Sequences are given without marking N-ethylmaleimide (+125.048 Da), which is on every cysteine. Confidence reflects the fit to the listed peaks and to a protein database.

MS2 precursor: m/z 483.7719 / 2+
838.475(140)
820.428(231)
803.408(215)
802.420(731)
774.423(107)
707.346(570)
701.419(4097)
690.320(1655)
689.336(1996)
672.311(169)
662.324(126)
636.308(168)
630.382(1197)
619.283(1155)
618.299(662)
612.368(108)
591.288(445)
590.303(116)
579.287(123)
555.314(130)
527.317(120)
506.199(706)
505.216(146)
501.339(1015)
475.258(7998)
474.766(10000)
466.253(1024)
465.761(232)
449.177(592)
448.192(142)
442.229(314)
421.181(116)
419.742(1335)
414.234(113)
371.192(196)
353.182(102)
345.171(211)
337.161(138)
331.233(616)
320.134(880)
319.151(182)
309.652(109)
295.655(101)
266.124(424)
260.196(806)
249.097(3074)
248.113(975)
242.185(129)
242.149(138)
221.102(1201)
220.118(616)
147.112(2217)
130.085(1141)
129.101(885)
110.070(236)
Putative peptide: QHAEGLAIK (confidence 99%)
Modifications: none
Elemental formula: C42H71N13O13
Monoisotopic mass: 965.5294 Da
Share of listed intensity explained: 90%
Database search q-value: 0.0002
Taxon: Rhodotorula toruloides
Residues whose order the peaks leave open: G5-L6
Fragment matches: 110.070 Imm-H; 129.101 y1-H2O; 130.085 y1-NH3; 147.112 y1; 242.149 internal GLA; 242.185 y2-H2O; 248.113 b2-H2O; 249.097 b2-NH3; 260.196 y2; 266.124 b2; 309.652 b6-H2O(2+); 319.151 b3-H2O; 320.134 b3-NH3; 331.233 y3; 337.161 b3; 345.171 b7-H2O(2+); 371.192 internal AEGL; 419.742 y8(2+); 448.192 b4-H2O; 449.177 b4-NH3; 474.766 p-H2O(2+); 475.258 p-NH3(2+); 501.339 y5; 505.216 b5-H2O; 506.199 b5-NH3; 612.368 y6-H2O; 618.299 b6-H2O; 619.283 b6-NH3; 630.382 y6; 636.308 b6; 689.336 b7-H2O; 690.320 b7-NH3; 701.419 y7; 707.346 b7; 802.420 b8-H2O; 803.408 b8-NH3; 820.428 b8; 838.475 y8

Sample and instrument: Organisms in this study: Yarrowia lipolytica and Rhodotorula toruloides. Experimental condition: strain: IFO0880; material: cells; method: label-free data-dependent acquisition, Orbitrap Fusion Lumos. Protein cleavage by trypsin. Tandem mass spectra were obtained by HCD.